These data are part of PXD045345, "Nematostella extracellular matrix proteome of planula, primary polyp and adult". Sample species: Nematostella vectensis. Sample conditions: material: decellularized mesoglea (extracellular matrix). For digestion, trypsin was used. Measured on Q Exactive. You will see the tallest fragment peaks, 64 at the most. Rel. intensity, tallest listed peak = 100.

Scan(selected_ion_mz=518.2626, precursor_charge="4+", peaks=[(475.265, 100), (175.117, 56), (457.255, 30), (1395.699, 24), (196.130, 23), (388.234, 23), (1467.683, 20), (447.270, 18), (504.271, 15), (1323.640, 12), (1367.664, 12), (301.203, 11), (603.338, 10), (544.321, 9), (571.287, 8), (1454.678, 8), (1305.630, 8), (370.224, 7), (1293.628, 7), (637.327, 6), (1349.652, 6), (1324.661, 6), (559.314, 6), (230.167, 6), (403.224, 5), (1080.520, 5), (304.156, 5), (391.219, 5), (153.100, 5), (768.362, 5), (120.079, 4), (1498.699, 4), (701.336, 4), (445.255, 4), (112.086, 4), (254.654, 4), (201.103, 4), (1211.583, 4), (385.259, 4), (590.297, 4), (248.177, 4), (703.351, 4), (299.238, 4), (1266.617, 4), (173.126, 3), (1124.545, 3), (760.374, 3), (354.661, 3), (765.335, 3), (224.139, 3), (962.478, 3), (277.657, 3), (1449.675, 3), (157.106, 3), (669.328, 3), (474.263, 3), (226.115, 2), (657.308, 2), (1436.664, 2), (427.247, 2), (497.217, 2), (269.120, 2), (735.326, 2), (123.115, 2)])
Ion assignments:
175.117,y1
304.156,y2
403.224,y3
504.271,y4
603.338,y5
1124.545,y10
1367.664,y13
1498.699,y14
301.203,b1
388.234,b2
475.265,b3
703.351,b5
760.374,b6
1467.683,b13
157.106,y1-H2O
1293.628,y12-NH3
1349.652,y13-H2O
370.224,b2-H2O
457.255,b3-H2O
1449.675,b13-H2O
447.270,a3
112.086,imm R-NH3
230.167,tag ion
Best hit: [TMT6plex]-ASSPMGSVIAAIDVTVER and a calcium ion in place of two protons (+37.947 Da), position not fixed by the fragments
How sure: very likely
Also possible: none
Protein match: Uncharacterized protein (NEMVEDRAFT_v1g213259, A7SJL2)
Residues: 494-511
Taxon: Nematostella vectensis